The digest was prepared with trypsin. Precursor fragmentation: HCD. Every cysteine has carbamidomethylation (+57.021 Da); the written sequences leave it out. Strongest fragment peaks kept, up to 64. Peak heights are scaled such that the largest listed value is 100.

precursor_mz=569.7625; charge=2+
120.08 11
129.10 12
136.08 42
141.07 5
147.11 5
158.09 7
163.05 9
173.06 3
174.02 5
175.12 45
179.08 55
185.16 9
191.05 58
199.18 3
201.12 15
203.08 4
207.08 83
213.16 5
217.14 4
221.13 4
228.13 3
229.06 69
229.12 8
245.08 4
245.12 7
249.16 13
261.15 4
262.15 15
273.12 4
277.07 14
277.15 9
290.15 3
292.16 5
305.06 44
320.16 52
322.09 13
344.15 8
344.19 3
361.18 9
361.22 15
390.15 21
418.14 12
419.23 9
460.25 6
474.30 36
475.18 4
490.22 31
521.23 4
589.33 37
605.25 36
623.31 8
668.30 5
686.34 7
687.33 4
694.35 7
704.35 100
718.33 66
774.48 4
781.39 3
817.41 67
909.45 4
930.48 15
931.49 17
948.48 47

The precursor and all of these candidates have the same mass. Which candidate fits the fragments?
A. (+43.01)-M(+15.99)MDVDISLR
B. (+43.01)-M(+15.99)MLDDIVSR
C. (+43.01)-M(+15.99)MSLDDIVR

Option B. How many b and y ions match? 4 for A, 9 for B and 4 for C.

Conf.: near certain
Peak assignments: 704.35 -> y6; 191.05 -> b1; 948.48 -> y8; 175.12 -> y1; 589.33 -> y5; 474.30 -> y4; 262.15 -> y2; 361.22 -> y3; 322.09 -> b2; 163.05 -> a1; 344.15 -> internal LDD; 686.34 -> y6-H2O; 158.09 -> y1-NH3; 245.12 -> y2-NH3; 475.18 -> internal MLDD; 344.19 -> y3-NH3